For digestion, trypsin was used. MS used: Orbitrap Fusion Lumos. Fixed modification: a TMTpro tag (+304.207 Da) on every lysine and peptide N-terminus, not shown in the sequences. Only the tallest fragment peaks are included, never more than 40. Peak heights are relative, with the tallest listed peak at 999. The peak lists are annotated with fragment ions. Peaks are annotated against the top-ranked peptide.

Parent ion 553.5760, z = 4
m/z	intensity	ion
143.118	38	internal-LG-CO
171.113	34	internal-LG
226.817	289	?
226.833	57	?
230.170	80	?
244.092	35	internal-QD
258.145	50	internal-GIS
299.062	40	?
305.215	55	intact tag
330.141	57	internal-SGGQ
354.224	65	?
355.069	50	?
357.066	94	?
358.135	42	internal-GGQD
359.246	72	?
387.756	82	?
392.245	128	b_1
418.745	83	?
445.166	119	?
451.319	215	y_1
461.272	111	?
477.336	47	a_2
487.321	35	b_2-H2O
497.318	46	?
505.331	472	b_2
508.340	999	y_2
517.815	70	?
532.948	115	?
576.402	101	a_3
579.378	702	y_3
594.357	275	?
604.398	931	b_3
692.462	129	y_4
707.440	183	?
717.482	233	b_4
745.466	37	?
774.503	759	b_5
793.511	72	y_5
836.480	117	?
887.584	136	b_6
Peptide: SLVLGISGGQDSTLAGK - almost certain, 99%
Modified residues: only the fixed ones | Molecular formula: C84[13C]14H169N21[15N]4O31 | Order taken from the database: S7-S12